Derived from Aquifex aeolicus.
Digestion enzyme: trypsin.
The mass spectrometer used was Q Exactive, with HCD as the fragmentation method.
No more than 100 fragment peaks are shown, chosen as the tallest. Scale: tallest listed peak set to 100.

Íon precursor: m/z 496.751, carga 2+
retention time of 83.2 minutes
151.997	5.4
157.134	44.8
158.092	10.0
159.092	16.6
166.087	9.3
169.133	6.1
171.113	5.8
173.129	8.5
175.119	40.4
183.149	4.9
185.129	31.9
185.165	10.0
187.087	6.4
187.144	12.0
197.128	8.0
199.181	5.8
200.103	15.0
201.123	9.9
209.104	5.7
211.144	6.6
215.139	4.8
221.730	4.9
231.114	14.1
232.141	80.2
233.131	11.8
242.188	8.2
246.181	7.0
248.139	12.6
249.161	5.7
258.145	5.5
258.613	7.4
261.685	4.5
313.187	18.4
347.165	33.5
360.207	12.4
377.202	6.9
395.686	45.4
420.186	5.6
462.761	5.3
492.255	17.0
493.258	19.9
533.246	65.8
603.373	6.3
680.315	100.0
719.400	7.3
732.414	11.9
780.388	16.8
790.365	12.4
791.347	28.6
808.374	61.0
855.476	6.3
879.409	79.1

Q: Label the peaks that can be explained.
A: 680.315 is y5, 232.141 is y2, 879.409 is y7, 533.246 is y4, 808.374 is y6, 395.686 is y6-H2O++, 157.134 is a2, 175.119 is y1, 347.165 is y3, 185.129 is b2, 791.347 is y6-NH3, 313.187 is b3, 159.092 is Imm-W, 200.103 is AQ internal, 790.365 is y6-H2O, 158.092 is y1-NH3, 258.613 is y4-NH3++

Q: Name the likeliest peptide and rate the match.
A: IAQFWDGR
ID confidence: confident, 99%
Alternatives: none found

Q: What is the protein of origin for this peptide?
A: Cytochrome c peroxidase (cpx, O66533), residues 112 to 119.

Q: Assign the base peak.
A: m/z 680.315 is y5: the last 5 residues (FWDGR), charge 1+.